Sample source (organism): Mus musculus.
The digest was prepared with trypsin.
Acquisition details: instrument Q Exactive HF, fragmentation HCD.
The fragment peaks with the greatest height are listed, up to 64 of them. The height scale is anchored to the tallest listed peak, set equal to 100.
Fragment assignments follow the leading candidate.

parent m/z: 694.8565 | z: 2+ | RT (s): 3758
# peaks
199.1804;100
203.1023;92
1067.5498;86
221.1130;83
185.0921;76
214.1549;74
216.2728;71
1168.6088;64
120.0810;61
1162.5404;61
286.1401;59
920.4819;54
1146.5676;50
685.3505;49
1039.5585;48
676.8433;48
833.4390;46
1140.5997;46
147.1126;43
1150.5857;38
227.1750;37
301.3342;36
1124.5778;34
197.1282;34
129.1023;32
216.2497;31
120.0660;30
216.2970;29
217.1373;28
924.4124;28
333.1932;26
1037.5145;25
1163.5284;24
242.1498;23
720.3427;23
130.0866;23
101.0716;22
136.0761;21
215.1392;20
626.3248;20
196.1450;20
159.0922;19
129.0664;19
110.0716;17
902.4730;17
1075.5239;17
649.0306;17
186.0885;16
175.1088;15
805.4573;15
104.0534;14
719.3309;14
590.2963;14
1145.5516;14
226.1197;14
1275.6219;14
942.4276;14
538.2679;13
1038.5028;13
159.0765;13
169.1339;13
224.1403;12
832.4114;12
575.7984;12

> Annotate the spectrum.
120.0660 is y1 +T; 221.1130 is y2 +T; 719.3309 is y6; 1162.5404 is y10; 1275.6219 is y11 +L; 227.1750 is b2 +IL; 833.4390 is b7; 920.4819 is b8 +S; 1067.5498 is b9 +F; 1168.6088 is b10 +T; 203.1023 is y2-H2O; 902.4730 is b8-H2O; 1150.5857 is b10-H2O; 575.7984 is b10-H2O²⁺; 626.3248 is b11-H2O²⁺; 199.1804 is a2; 805.4573 is a7; 1039.5585 is a9; 1140.5997 is a10; 120.0810 is imm F; 136.0761 is imm Y

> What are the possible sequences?
ILTERGYSFTTT (confidence 99%)

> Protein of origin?
Actin, cytoplasmic 2 (Actg1, P63260), residues 192 to 203; number of other genes with the same peptide: 1.

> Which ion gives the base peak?
It is a2 at m/z 199.1804: the first 2 residues (IL), charge 1+, minus CO.

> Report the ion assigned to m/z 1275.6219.
The ion y11 gives the peak at m/z 1275.6219; it corresponds to the last 11 residues (LTERGYSFTTT), charge 1+.